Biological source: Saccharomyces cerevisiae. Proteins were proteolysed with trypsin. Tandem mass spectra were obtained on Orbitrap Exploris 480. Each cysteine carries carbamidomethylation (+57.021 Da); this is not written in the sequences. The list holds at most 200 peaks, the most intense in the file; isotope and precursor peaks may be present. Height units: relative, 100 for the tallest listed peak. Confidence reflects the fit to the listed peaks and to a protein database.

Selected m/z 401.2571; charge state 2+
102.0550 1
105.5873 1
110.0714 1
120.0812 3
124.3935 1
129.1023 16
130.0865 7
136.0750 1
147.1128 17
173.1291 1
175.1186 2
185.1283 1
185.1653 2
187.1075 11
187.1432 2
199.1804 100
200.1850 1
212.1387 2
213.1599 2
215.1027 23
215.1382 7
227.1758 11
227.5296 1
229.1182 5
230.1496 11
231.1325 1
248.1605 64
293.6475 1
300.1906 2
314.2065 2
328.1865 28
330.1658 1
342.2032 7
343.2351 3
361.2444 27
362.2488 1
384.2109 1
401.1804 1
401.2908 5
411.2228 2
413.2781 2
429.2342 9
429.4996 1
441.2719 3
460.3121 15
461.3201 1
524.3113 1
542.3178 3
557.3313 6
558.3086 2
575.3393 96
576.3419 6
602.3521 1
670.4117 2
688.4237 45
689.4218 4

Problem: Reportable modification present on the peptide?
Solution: No, none.

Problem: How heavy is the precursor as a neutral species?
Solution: 800.500 Da, where the mass equals 2 times (m/z − 1.00728).

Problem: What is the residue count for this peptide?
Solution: A total of 7 residues.

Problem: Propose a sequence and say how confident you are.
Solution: LIDVITK [99%]

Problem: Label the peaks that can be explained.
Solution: y1 147.11; y2 248.16; y3 361.24; y4 460.31; y5 575.34; y6 688.42; b2 227.18; b3 342.20; b4 441.27; y1-H2O 129.10; y1-NH3 130.09; y2-H2O 230.15; y2-NH3 231.13; y3-H2O 343.24; y5-H2O 557.33; y5-NH3 558.31; y6-H2O 670.41; a2 199.18; a3 314.21; a4 413.28; int. VI-CO 185.17; int. DV-CO 187.11; int. IT-CO 187.14; int. VI 213.16; int. DV 215.10; int. IT 215.14; int. ID 229.12; int. IDV 328.19; int. DVIT 429.23; a2 13C 200.19; y3 13C 362.25; y4 13C 461.32; y5 13C 576.34; y6 13C 689.42

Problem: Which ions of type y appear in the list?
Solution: y1, y2, y3, y4, y5 and y6.

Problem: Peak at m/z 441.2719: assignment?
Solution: The peak at m/z 441.2719 comes from b4, that is, the first 4 residues (LIDV), charge 1+.

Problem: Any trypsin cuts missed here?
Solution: No.